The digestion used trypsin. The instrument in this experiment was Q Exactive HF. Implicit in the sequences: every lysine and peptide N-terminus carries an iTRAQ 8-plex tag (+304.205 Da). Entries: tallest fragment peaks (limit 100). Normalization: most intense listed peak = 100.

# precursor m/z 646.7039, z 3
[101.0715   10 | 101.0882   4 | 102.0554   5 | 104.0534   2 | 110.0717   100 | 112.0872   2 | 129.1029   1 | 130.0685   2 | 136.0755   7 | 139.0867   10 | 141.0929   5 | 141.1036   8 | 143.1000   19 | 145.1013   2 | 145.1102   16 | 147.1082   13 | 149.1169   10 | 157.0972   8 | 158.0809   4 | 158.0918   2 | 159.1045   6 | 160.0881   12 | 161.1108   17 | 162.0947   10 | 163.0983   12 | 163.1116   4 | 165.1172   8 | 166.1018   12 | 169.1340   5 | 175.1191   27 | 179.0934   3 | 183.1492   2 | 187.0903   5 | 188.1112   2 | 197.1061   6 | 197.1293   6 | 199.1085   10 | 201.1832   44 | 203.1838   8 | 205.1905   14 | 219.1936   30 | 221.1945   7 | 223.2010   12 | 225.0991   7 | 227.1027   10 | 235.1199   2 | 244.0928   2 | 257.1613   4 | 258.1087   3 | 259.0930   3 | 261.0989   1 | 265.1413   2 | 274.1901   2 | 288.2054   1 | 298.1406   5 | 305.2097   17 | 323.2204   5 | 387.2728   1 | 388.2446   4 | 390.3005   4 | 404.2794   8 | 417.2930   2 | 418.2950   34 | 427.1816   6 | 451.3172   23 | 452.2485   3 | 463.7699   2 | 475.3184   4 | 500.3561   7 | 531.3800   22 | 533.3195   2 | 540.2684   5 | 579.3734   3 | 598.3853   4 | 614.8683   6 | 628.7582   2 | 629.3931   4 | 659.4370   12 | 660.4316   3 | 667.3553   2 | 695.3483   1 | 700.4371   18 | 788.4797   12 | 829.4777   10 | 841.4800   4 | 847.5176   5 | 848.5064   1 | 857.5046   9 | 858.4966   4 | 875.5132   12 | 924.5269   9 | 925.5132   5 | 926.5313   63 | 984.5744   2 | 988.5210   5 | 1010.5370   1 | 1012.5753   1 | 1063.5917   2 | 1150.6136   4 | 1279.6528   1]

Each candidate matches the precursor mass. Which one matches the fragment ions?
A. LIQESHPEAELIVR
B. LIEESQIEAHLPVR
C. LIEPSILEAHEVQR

A, which is LIQESHPEAELIVR.

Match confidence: firm, 99%
Marked peaks: 101.0715 (Imm-Q), 102.0554 (Imm-E), 110.0717 (Imm-H), 112.0872 (Imm-R-NH3), 158.0918 (y1-NH3), 175.1191 (y1), 199.1085 (int PE-CO), 225.0991 (int SH), 227.1027 (int PE), 235.1199 (int HP), 257.1613 (y2-NH3), 258.1087 (int QE), 274.1901 (y2), 298.1406 (int PEA), 387.2728 (y3), 390.3005 (a1), 418.2950 (b1), 427.1816 (int PEAE), 463.7699 (y8^2), 500.3561 (y4), 531.3800 (b2), 540.2684 (int PEAEL), 629.3931 (y5), 659.4370 (b3), 700.4371 (y6), 788.4797 (b4), 829.4777 (y7), 847.5176 (a5), 857.5046 (b5-H2O), 858.4966 (b5-NH3), 875.5132 (b5), 926.5313 (y8), 984.5744 (a6), 1012.5753 (b6), 1063.5917 (y9), 1150.6136 (y10), 1279.6528 (y11)